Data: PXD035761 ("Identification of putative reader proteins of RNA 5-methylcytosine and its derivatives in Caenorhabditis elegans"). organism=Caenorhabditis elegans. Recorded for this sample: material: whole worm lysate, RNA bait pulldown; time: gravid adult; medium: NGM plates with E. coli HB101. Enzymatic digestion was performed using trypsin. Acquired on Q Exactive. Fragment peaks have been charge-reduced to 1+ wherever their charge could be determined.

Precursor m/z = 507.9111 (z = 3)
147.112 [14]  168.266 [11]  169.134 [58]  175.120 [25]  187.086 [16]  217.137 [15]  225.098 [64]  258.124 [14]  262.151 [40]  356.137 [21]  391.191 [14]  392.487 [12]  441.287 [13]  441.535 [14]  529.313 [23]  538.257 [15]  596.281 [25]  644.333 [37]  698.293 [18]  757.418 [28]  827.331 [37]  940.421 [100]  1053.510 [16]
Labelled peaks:
  940.421 y7
  225.098 internal SH
  262.151 y2
  827.331 y6
  175.120 y1
  356.137 internal MSH
  698.293 y5
  1053.510 y8
  217.137 a2
  538.257 y4
  391.191 y3
Assignment: IMSHILEC[+57.0215]FESR [99%]
Modified residues: carbamidomethylation on C8
Elemental formula: C65H104N18O20S2
Theoretical neutral mass: 1520.7116 Da
Precursor error: -0.1 ppm
Matched intensity: 58%
Backbone bonds with an ion: 8 of 11
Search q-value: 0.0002
Source protein: Extracellular serine/threonine protein kinase CeFam20 (famk-1, Q9XTW2)
Residues: 462-473
Organism: Caenorhabditis elegans
Neutral mass: 1520.711 Da
Residues whose order the peaks leave open: I1-H4